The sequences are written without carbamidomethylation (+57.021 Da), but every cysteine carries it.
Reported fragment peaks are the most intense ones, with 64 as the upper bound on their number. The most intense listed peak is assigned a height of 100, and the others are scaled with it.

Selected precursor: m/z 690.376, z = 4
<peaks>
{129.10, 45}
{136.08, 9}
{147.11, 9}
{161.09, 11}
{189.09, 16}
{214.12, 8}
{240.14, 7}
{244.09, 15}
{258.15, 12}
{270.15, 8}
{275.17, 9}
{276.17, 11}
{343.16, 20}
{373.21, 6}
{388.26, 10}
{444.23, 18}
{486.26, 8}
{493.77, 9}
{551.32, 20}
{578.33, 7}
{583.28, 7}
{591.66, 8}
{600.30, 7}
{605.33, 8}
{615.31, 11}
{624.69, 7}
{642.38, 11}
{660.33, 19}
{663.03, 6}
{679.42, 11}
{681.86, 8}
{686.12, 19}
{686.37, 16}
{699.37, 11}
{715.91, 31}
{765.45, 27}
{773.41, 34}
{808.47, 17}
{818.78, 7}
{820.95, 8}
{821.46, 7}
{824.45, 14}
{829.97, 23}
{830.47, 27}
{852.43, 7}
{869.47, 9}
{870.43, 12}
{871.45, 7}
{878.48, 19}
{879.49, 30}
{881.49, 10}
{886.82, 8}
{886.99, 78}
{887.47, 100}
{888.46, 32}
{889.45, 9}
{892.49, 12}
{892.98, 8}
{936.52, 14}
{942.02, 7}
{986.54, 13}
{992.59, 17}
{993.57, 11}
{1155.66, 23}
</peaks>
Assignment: TSVKEDLNVNEVFKYLAEKYLQK - 0.99
Mods: none; Formula: C126H200N30O39; Calculated monoisotopic mass: 2757.4589 Da; Share of listed intensity explained: 67%; Cleavages seen: 18 of 22; From protein: Ras-related protein Rab-23 (RAB23, Q9ULC3); Taxon: Homo sapiens; Order not fixed by the main ion series: T1-S2, K4-D6, L16-A17
Annotation:
y1: 147.11
y2: 275.17
y3: 388.26
y4: 551.32
y5: 679.42
y6: 808.47
y8: 992.59
y9: 1155.66
y9++: 578.33
y10++: 642.38
y11++: 715.91
y12++: 765.45
y13++: 829.97
y14++: 886.99
y14+++: 591.66
y15++: 936.52
y15+++: 624.69
y20+++: 824.45
b2: 189.09
b6: 660.33
b7: 773.41
b8++: 444.23
b9++: 493.77
b11++: 615.31
y1-H2O: 129.10
y2-NH3: 258.15
y13-NH3++: 821.46
y14-NH3++: 878.48
b3-H2O: 270.15
b8-NH3: 870.43
a2: 161.09
precursor-NH3++++: 686.12
int NV: 214.12
int NE: 244.09
int FK: 276.17
int DLN: 343.16
int KEDL: 486.26
Y immonium: 136.08
precursor-NH3++++ 13C: 686.37
y13++ 13C: 830.47

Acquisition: The sample analysed here came from Homo sapiens. The protease used was trypsin. Peptides were fragmented with HCD.